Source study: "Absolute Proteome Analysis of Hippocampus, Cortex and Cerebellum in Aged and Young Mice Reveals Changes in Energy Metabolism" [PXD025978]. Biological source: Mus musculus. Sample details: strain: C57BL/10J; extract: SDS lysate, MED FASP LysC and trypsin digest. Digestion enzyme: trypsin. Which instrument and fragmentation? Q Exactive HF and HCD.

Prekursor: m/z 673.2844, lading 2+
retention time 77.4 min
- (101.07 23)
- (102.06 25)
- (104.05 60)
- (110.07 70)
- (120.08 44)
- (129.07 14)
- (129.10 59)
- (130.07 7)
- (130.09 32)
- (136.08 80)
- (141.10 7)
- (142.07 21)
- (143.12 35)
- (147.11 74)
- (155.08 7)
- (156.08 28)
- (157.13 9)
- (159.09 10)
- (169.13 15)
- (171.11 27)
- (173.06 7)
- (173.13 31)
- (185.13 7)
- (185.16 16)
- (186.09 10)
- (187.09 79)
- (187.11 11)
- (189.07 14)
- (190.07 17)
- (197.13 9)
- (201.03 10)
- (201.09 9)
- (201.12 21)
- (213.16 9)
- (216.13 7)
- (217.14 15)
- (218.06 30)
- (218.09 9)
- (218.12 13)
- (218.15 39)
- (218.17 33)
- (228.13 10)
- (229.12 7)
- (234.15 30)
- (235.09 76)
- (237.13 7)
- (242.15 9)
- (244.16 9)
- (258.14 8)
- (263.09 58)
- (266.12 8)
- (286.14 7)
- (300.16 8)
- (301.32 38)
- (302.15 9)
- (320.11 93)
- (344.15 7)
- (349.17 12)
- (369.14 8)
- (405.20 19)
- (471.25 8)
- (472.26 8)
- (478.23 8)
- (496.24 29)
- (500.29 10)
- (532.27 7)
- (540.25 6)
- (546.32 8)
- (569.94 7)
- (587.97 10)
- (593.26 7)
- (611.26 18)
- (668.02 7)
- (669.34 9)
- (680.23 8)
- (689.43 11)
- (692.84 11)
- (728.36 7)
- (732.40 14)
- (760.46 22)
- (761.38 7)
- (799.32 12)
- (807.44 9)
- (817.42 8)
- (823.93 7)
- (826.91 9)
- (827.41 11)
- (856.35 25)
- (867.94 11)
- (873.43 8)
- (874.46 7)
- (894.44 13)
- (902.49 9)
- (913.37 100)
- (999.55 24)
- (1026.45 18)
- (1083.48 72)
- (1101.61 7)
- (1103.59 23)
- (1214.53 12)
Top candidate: MMGLGGGMDFDSK
Match probability: 0.99
Error: +2.2 ppm
Explained intensity: 42%
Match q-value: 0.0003
Protein match: NAD-dependent protein deacetylase sirtuin-2 (Sirt2, Q8VDQ8)
Specificity: one end was not made by the enzyme
Stretches of unproven order: G7-M8
Ions assigned: 913.37 = y9, 320.11 = b3, 235.09 = a2, 147.11 = y1, 1083.48 = y11, 104.05 = M immonium, 129.10 = y1-H2O, 263.09 = b2, 120.08 = F immonium, 130.09 = y1-NH3, 234.15 = y2, 496.24 = y4, 856.35 = y8, 1026.45 = y10, 611.26 = y5, 799.32 = y7, 349.17 = y3, 1214.53 = y12, 228.13 = internal-GLG, 302.15 = internal-MGL, 478.23 = y4-H2O, 593.26 = y5-H2O, 216.13 = y2-H2O